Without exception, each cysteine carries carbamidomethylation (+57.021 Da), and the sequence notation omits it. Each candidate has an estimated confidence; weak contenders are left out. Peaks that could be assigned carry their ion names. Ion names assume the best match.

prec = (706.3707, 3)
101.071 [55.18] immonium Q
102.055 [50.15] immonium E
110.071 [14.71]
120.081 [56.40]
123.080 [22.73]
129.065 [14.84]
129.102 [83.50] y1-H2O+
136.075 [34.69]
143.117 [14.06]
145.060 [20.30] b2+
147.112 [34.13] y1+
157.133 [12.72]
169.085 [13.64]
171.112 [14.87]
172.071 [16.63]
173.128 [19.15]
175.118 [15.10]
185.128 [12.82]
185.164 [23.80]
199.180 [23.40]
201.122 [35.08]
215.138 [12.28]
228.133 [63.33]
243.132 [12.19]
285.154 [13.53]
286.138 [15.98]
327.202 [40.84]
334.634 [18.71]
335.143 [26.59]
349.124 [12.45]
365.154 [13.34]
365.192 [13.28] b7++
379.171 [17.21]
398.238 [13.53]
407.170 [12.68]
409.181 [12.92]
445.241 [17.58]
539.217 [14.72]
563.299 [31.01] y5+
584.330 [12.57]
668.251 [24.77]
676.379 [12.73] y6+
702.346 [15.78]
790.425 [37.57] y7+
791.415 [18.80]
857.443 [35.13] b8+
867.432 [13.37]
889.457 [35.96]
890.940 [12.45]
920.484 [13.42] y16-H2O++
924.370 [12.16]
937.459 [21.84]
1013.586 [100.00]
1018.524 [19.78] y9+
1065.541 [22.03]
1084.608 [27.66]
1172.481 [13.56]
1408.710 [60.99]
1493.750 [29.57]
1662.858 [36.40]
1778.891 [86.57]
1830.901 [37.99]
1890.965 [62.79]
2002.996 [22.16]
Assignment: SGDDIKLQLEEVNITDLSK (0.90)
Modified residues: none
Elemental formula: C90H153N23O35
Mass error: +0.2 ppm
Bonds covered: 8 of 18
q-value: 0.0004
Protein's organism: Mus musculus
Measured neutral mass: 2116.090 Da
Order not fixed by the main ion series: S1-G2, D3-L7, L9-E10, E11-V12, T15-S18

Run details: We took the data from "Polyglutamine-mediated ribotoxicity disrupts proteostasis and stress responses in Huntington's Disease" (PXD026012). The study's record names Homo sapiens and Mus musculus. Protein digestion was performed with trypsin. Charge deconvolution was applied to those fragments whose charge was readable.